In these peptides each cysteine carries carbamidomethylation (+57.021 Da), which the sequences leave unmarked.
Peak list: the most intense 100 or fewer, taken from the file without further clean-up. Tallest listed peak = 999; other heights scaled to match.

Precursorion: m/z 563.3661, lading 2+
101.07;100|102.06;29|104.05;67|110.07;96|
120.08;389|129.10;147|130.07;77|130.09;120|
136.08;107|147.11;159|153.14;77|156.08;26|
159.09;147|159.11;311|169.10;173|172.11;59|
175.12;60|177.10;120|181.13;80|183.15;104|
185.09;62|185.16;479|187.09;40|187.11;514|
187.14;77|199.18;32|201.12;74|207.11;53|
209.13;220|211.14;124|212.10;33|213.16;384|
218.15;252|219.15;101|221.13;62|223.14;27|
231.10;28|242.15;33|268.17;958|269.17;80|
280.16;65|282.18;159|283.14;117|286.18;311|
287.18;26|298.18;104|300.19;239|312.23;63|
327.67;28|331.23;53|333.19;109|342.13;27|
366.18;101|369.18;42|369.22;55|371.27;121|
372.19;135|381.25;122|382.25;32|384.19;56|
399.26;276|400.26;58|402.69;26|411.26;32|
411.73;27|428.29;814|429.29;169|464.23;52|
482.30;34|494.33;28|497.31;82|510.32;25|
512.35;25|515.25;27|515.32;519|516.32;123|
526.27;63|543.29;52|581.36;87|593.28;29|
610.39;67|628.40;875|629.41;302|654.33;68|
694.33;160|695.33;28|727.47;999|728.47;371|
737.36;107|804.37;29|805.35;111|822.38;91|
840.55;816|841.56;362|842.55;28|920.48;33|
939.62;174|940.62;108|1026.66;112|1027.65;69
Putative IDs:
#1 VSVLVLSPLAK, 99%
Elemental formula: C53H96N12O14 | Precursor mass error: +0.7 ppm | Cleavages seen: 10 of 10 | Precursor neutral mass: 1124.718 Da | Residues the ladder does not order: none
Annotated peaks: y7 727.47 | b3-H2O 268.17 | y6 628.40 | y8 840.55 | y4 428.29 | y5 515.32 | b2 187.11 | internal VL-CO 185.16 | internal VL 213.16 | y7 iso1 728.47 | y8 iso1 841.56 | b3 286.18 | a2 159.11 | y6 iso1 629.41 | b4 399.26 | y2 218.15 | internal SVL 300.19 | y9 939.62 | b2-H2O 169.10 | y4 iso1 429.29 | y1 147.11 | internal PLA 282.18 | y1-H2O 129.10 | internal PL 211.14 | y5 iso1 516.32 | b4-H2O 381.25 | a4 371.27 | y1-NH3 130.09 | y10 1026.66 | y9 iso1 940.62 | internal LSP 298.18 | internal PL-CO 183.15 | y5-H2O 497.31 | b3-H2O iso1 269.17 | y2-NH3 201.12 | y6-H2O 610.39 | internal LSP-H2O 280.16 | internal VLV 312.23 | internal SP 185.09 | b4 iso1 400.26 | y3 331.23 | y4-NH3 411.26 | b4-H2O iso1 382.25 | b3 iso1 287.18

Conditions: The material is from Homo sapiens. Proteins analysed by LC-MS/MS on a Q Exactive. Conditions of this sample: method: Q Exactive, LC-MS/MS. How were the ions fragmented? By HCD.